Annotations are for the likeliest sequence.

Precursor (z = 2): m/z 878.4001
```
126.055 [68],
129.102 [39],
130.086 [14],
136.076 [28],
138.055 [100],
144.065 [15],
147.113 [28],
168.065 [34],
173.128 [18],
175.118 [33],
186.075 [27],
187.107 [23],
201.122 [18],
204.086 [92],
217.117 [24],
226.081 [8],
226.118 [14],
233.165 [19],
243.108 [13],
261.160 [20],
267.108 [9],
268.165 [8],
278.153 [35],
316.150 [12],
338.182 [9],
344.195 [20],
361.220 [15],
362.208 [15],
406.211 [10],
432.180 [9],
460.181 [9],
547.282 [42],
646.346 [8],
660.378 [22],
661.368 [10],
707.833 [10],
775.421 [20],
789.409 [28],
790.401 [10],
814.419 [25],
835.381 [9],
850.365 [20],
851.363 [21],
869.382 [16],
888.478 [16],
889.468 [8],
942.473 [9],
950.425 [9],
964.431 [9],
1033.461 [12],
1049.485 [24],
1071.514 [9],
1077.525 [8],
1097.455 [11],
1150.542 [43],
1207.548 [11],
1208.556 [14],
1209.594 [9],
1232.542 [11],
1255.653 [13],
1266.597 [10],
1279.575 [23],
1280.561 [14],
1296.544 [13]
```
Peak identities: y1 +R = 175.12, y3 +SV = 361.22, y5 +GE = 547.28, y7 +EI = 789.41, y8 +V = 888.48, y9 +C[Carboxymethyl] = 1049.49, y10 +T = 1150.54, y11 +E = 1279.58, y3-NH3 = 344.20, b4-NH3 = 460.18, precursor-H2O²⁺ = 869.38, ESV internal = 316.15
First choice: FSNQETC[Carboxymethyl]VEIGESVR
Match confidence: high
Other contenders: none in contention
Elemental formula: C72H114N20O29S
Calculated monoisotopic mass: 1754.7781 Da
Share of listed intensity explained: 21%
Bond coverage: 8 of 14
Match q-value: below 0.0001
Neutral mass: 1754.786 Da

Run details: The study covers Callithrix jacchus and Mus musculus. The sample: health: normal; time: adult; extract: postsynaptic density fraction. Proteins were digested with trypsin. For these measurements the instrument was Q Exactive HF-X and fragmentation was done by HCD.